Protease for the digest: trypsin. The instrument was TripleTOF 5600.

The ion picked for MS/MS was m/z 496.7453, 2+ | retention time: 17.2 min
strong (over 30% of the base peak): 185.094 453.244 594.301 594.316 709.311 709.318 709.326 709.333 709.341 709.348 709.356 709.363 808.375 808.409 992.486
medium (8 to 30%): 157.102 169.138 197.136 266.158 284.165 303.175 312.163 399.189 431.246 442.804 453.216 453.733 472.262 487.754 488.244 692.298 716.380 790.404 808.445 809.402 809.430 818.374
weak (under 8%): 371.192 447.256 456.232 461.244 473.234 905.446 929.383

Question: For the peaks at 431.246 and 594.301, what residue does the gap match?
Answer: The gap is 163.055, which matches tyrosine (Y), residue mass 163.063.

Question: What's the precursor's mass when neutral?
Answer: Multiplying (m/z − 1.00728) by 2 gives a neutral mass of 991.476 Da.

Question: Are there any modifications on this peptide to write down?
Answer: No reportable modification.

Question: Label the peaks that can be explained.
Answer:
y3 +GAR: 303.175
y4 +Q: 431.246
y5 +Y: 594.301
y6 +D: 709.326
y7 +V: 808.409
y8 +P: 905.446
y8++: 453.216
b2 +SP: 185.094
b3 +V: 284.165
b4 +D: 399.189
b8: 818.374
y6-NH3: 692.298
y7-H2O: 790.404
b3-H2O: 266.158
a2: 157.102
a4: 371.192
parent-H2O++: 487.754
parent-NH3++: 488.244
parent: 992.486
y7 13C: 809.402

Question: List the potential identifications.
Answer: SPVDYQGAR, near certain, 99%

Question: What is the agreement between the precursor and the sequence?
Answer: We calculate m/z 496.7434, so the error is +3.8 ppm.